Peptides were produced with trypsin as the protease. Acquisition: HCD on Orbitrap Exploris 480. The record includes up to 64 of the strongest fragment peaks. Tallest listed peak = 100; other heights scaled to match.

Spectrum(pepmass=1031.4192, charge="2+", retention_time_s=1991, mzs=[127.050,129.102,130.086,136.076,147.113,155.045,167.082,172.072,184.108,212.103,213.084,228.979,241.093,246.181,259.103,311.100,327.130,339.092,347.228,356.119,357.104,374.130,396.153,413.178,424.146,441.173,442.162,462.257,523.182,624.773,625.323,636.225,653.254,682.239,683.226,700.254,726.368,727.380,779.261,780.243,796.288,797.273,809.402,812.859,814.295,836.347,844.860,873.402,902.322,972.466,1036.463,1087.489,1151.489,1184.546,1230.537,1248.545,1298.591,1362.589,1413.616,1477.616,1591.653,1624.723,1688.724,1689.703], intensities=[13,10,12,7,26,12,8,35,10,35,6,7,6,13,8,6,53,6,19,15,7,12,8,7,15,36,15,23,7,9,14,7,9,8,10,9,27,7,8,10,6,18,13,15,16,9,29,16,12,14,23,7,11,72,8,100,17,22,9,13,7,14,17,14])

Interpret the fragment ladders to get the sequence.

The neutral mass of the precursor (m/z 1031.4192, 2+) is 2060.824 Da.

Reading from the C-terminal end, the y series starts at water plus a proton (19.018):
y1 147.113: +128.095 = K
y2 246.181: +99.068 = V
y3 347.228: +101.047 = T
y4 462.257: +115.029 = D
y5 625.323: +163.066 = Y
y6 726.368: +101.045 = T
y7 873.402: +147.034 = M(+15.99)
y8 1036.463: +163.061 = Y
y9 1151.489: +115.026 = D
y10 1248.545: +97.056 = P
y11 1362.589: +114.044 = N
y12 1477.616: +115.027 = D
y13 1591.653: +114.037 = N
y14 1688.724: +97.071 = P
MH+ - last y ion: 373.11 = residues not identified by this step

b ladder from the N-terminus, baseline proton = 1.007:
b2 172.072: +171.065 = a gap that fits G + N (order open)
b3 259.103: +87.031 = S
b4 374.130: +115.027 = D
b? 700.254: +326.124 = a gap consistent with Y + Y
b? 814.295: +114.041 = N

Result: [gap 171.065]SDPNDNPDYM(ox)TYDTVK, incomplete where a mass is shown.

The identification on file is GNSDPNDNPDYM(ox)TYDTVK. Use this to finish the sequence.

GN accounts for the 171.065 gap (calc. 171.064).
Whole peptide: calculated 2060.827 Da, measured 2060.824.

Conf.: 99%
Labelled peaks:
* 129.102 = y1-H2O
* 130.086 = y1-NH3
* 136.076 = immonium Y
* 147.113 = y1
* 155.045 = b2-NH3
* 172.072 = b2
* 184.108 = PN-CO internal
* 212.103 = PN internal
* 241.093 = b3-H2O
* 246.181 = y2
* 259.103 = b3
* 327.130 = DPN internal
* 347.228 = y3
* 356.119 = b4-H2O
* 357.104 = b4-NH3
* 374.130 = b4
* 441.173 = PNDN internal
* 462.257 = y4
* 523.182 = PDYM(ox) internal
* 624.773 = y10++
* 625.323 = y5
* 653.254 = PNDNPD internal
* 682.239 = b7-H2O
* 683.226 = b7-NH3
* 700.254 = b7
* 726.368 = y6
* 796.288 = b8-H2O
* 797.273 = b8-NH3
* 809.402 = y7-CH4SO
* 812.859 = y14-CH4SO++
* 814.295 = b8
* 836.347 = y14-NH3++
* 844.860 = y14++
* 873.402 = y7
* 972.466 = y8-CH4SO
* 1036.463 = y8
* 1087.489 = y9-CH4SO
* 1151.489 = y9
* 1184.546 = y10-CH4SO
* 1230.537 = y10-H2O
* 1248.545 = y10
* 1298.591 = y11-CH4SO
* 1362.589 = y11
* 1413.616 = y12-CH4SO
* 1477.616 = y12
* 1591.653 = y13
* 1624.723 = y14-CH4SO
* 1688.724 = y14